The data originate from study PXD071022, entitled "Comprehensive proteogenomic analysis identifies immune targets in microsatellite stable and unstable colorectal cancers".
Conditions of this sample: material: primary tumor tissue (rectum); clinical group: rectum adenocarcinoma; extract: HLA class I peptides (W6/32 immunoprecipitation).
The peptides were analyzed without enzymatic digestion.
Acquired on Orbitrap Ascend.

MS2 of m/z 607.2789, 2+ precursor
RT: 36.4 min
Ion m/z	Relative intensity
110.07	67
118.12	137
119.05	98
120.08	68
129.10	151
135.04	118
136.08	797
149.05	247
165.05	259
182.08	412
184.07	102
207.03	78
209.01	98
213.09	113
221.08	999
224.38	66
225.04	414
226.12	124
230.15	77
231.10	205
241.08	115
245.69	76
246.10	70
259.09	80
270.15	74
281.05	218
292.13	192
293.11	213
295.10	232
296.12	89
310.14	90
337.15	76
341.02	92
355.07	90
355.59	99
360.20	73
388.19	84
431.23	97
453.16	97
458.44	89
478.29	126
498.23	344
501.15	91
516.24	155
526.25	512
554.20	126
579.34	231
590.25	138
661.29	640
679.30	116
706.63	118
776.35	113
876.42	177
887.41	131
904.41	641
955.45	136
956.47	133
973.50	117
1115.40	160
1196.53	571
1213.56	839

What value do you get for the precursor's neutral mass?
1212.543 Da, which is the difference m/z − 1.00728 multiplied by 2.

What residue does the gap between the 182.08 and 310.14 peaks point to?
Spacing 128.06 -> glutamine (Q), residue mass 128.06.

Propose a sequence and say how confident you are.
EETRYPQQY
Confidence: 99%

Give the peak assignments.
Imm-Y (136.08), y1 (182.08), a2 (231.10), b2-H2O (241.08), b2 (259.09), y2-H2O (292.13), y2-NH3 (293.11), y2 (310.14), b4-H2O (498.23), b4 (516.24), b5-H2O (661.29), b5 (679.30), b6 (776.35), a7 (876.42), b7 (904.41)

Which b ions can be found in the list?
b2, b4, b5, b6 and b7.

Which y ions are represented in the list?
y1 and y2.

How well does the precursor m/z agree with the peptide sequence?
Against the calculated m/z of 607.2778, the error is +1.8 ppm.

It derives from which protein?
Putative RNA-binding protein 15B (RBM15B, Q8NDT2), residues 493 to 501.